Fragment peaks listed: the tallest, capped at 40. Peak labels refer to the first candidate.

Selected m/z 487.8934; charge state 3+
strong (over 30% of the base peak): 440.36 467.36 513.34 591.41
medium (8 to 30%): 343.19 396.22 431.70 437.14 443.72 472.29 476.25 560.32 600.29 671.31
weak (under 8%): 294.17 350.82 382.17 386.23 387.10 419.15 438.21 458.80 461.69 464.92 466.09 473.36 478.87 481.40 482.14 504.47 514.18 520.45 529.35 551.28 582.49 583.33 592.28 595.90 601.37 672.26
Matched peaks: 343.19 (y3+) | 396.22 (b6++) | 419.15 (b3-H2O+) | 431.70 (b7++) | 437.14 (b3+) | 438.21 (b3+ isotope) | 440.36 (y11+++) | 472.29 (y4+) | 473.36 (y4+ isotope) | 513.34 (y9++) | 560.32 (b9++) | 591.41 (y10++) | 600.29 (y5+) | 601.37 (y5+ isotope) | 671.31 (y6+) | 672.26 (y6+ isotope)
Candidate sequences:
#1 [Formyl]-DHRPPC[Carbamidomethyl]AQEAPR (favoured)
Neutral mass: 1460.658 Da

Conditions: Organism(s): Homo sapiens. The study identifies tyrosine phosphorylation sites on p62/SQSTM1 introduced by the kinase Lck. Flag-p62 was co-expressed in HEK293T cells with either wild-type Lck or a kinase-dead Lck mutant (K273R), immunoprecipitated, and gel bands were analysed by LC-MS/MS. Pervanadate-treated HEK293T lysates; anti-Flag (M2) immunoprecipitation of Flag-p62, SDS-PAGE, excision of p62 and upper-shifted phospho-Tyr bands, in-gel reduction, alkylation and trypsin digestion; LC-MS/MS on LTQ Orbitrap Elite. Experimental condition: strain: HEK293T; material: cells; genotype: Flag-p62 with wild-type Lck overexpression; treatment: pervanadate; time: 24 h transfection, 20 min pervanadate; extract: anti-Flag immunoprecipitate, in-gel tryptic digest. Proteins were subjected to digestion with trypsin. Spectra were recorded on LTQ Orbitrap Elite using CID fragmentation. The fragment scans are low resolution (about ±0.5 m/z).